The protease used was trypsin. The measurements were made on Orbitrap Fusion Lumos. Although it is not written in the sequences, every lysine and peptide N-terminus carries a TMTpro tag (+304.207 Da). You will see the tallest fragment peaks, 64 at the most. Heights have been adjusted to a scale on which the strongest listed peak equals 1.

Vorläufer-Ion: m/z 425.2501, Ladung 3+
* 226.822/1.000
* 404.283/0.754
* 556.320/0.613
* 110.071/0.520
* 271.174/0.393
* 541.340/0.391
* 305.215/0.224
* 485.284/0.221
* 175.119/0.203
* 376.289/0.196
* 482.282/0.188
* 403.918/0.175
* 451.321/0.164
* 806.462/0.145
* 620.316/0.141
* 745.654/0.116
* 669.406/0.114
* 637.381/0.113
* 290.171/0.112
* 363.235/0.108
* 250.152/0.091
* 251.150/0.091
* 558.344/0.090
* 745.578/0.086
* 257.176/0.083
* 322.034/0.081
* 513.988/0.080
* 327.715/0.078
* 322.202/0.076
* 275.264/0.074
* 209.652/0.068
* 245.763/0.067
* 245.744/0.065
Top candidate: VHLANIM[Oxidation]R - 95%
Chemical formula: C49[13C]7H97N15[15N]2O14S
Theoretical neutral mass: 1272.7297 Da
Precursor error: -1.0 ppm
Measured neutral mass: 1272.728 Da
Interpreted peaks:
immonium H 110.07
y1+ 175.12
int(HL) 251.15
b2++ 271.17
tag ion 305.22
b3++ 327.72
b4++ 363.24
a1+ 376.29
parent-CH4SO+++ 403.92
b1+ 404.28
y4-CH4SO+ 485.28
b2+ 541.34
y5-CH4SO+ 556.32
y5+ 620.32
y6-CH4SO+ 669.41
y7-CH4SO+ 806.46